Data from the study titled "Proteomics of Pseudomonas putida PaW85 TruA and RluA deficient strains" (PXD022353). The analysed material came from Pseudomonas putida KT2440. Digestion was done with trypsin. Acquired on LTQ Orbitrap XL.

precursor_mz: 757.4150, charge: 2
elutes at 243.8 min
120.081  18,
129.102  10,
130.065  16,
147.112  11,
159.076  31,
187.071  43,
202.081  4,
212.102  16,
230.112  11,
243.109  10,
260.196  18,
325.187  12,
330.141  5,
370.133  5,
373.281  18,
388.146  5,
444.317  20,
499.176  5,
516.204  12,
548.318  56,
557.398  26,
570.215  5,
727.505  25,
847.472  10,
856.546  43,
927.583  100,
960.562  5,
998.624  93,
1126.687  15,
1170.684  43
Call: DASNQAAEAVLALLK
ID confidence: 99%
Mods: none
Molecular formula: C65H112N18O23
Monoisotopic mass: 1512.8148 Da
Mass error: +0.4 ppm
Matched intensity: 73%
Species: Pseudomonas putida
Order not fixed by the main ion series: D1-A2, S3-N4, A9-V10
Marked peaks: y1-H2O 129.102, y1 147.112, a2 159.076, b2 187.071, internal SN 202.081, internal NQ 243.109, y2 260.196, internal SNQ 330.141, b4-H2O 370.133, y3 373.281, b4 388.146, y4 444.317, b5-NH3 499.176, b5 516.204, y5 557.398, b6-NH3 570.215, y7 727.505, y8 856.546, y9 927.583, y10 998.624, y11 1126.687